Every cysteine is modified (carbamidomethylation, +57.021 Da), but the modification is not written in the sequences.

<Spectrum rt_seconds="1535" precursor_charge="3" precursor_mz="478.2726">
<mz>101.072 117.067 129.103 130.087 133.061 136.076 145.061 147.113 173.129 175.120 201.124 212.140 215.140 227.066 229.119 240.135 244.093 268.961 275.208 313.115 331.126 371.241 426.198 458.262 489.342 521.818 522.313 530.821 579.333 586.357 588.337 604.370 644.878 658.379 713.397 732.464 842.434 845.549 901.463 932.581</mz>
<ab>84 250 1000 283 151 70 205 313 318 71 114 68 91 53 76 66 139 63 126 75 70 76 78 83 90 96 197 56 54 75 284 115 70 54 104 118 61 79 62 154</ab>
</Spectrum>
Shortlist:
- GSLDQSLKDTLKK [99%]
PTMs: none | Mass error: +1.9 ppm | Bonds covered: 10 of 12 | From protein: Nucleoporin NUP188 (NUP188, Q5SRE5) | Location: 1053-1065 | Organism: Homo sapiens
Peak identities: 101.072 is Imm-Q | 117.067 is a2+ | 129.103 is y1-H2O+ | 130.087 is y1-NH3+ | 145.061 is b2+ | 147.113 is y1+ | 173.129 is internal SL-CO | 201.124 is internal SL | 215.140 is internal TL | 229.119 is internal LD | 240.135 is b3-H2O+ | 244.093 is internal DQ | 275.208 is y2+ | 313.115 is internal DQS-H2O | 331.126 is internal DQS | 458.262 is internal LKDT | 489.342 is y4+ | 521.818 is y9-H2O++ | 522.313 is y9-NH3++ | 530.821 is y9++ | 579.333 is y10-H2O++ | 586.357 is y5-H2O+ | 588.337 is y10++ | 604.370 is y5+ | 644.878 is y11++ | 732.464 is y6+ | 845.549 is y7+ | 932.581 is y8+

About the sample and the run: Origin (species): Homo sapiens. Experimental condition: material: ejaculated spermatozoa. The digesting enzyme was trypsin. Fragmented by HCD.